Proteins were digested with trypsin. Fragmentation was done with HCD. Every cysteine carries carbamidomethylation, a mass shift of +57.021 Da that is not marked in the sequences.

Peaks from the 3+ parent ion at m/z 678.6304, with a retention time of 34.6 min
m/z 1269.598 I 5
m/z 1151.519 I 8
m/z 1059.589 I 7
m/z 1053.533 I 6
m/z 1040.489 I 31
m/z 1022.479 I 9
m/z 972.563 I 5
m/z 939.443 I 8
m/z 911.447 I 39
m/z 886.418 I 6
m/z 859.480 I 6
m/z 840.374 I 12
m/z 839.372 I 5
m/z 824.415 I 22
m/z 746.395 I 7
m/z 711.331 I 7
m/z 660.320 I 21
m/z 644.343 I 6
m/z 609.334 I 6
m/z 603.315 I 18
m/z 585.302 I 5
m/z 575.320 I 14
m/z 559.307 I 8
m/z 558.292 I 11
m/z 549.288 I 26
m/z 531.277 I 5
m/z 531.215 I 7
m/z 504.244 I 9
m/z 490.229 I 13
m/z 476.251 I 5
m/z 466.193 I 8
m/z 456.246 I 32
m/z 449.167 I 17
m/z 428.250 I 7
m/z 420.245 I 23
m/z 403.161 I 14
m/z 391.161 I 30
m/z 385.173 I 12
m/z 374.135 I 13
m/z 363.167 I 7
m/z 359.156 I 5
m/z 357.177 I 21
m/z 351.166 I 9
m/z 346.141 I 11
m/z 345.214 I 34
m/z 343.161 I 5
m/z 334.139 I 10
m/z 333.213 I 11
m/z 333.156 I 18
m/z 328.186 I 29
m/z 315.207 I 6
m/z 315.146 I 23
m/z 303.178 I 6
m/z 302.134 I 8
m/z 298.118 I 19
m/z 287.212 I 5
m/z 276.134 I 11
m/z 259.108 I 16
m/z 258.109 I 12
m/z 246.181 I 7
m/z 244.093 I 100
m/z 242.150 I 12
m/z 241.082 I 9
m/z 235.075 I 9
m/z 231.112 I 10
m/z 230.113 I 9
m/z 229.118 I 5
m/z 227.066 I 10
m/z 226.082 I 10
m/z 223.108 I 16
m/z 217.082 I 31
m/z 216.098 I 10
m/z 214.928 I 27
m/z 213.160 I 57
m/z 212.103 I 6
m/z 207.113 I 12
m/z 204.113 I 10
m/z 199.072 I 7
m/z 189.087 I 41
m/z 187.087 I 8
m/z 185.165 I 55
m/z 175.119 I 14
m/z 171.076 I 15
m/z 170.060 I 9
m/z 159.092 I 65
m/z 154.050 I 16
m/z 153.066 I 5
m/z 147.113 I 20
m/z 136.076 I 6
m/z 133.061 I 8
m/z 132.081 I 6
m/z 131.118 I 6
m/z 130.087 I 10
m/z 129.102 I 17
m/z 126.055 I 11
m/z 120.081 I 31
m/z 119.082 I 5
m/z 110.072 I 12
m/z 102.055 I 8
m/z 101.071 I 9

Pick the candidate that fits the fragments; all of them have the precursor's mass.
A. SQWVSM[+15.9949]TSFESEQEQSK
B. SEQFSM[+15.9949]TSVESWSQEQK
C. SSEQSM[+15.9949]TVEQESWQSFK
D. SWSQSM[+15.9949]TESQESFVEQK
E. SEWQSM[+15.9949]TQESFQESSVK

Answer: E
Totals of matched b and y ions: 2 for A, 2 for B, 1 for C, 1 for D and 12 for E.

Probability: 0.99
Fragment assignments: 147.113 (y1) | 246.181 (y2) | 333.213 (y3) | 420.245 (y4) | 549.288 (y5) | 824.415 (y7) | 911.447 (y8) | 1040.489 (y9) | 1269.598 (y11) | 217.082 (b2) | 403.161 (b3) | 531.215 (b4) | 129.102 (y1-H2O) | 130.087 (y1-NH3) | 531.277 (y5-H2O) | 660.320 (y6-NH3) | 1022.479 (y9-H2O) | 1151.519 (y10-NH3) | 199.072 (b2-H2O) | 189.087 (a2) | 359.156 (int TQE) | 363.167 (int SFQ) | 101.071 (imm Q) | 102.055 (imm E) | 120.081 (imm F) | 159.092 (imm W)
Likely also present: TGHSLLHTLYGR (2+, m/z 677.86): 175.119 (y1) | 609.334 (b6) | 746.395 (b7) | 859.480 (y7) | 972.563 (y8) | 1059.589 (y9)